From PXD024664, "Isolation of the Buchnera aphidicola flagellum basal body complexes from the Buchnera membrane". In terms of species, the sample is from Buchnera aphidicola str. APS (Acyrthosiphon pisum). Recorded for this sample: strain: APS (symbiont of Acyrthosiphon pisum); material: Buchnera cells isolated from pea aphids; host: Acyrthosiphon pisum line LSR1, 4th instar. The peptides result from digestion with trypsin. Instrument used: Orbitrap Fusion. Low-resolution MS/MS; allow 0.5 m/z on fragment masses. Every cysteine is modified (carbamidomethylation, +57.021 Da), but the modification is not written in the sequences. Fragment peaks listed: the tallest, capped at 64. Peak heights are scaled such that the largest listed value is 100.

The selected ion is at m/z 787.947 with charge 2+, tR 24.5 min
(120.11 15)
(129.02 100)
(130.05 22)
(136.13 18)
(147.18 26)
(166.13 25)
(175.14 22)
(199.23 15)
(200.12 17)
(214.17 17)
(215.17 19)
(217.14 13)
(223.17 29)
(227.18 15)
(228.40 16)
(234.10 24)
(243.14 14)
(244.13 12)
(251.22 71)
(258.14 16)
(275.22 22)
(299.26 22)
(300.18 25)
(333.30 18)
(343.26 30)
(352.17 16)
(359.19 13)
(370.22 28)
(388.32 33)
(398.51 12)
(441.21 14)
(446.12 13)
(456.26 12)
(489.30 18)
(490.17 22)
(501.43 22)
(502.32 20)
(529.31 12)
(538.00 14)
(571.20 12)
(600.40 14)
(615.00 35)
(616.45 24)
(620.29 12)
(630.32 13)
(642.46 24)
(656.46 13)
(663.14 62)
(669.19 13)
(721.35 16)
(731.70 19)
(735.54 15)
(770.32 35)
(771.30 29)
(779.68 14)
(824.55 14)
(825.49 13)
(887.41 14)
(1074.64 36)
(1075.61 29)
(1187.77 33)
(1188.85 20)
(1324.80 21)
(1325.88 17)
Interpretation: LHHIDETIDLLKK, very strong, 99%
Chemical formula: C71H119N19O21; Calculated mass: 1573.8828 Da; Explained intensity: 36%; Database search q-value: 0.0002; Measured neutral mass: 1573.879 Da
Peak annotations: 147.18 -> y1; 223.17 -> a2; 251.22 -> b2; 275.22 -> y2; 370.22 -> b3-H2O; 388.32 -> y3 or b3; 501.43 -> y4 or b4; 538.00 -> y9²⁺ or b9²⁺; 616.45 -> y5 or b5; 663.14 -> y11²⁺; 731.70 -> y12²⁺; 1074.64 -> y9; 1075.61 -> y9 isotope; 1187.77 -> y10; 1188.85 -> y10 isotope; 1324.80 -> y11; 1325.88 -> y11 isotope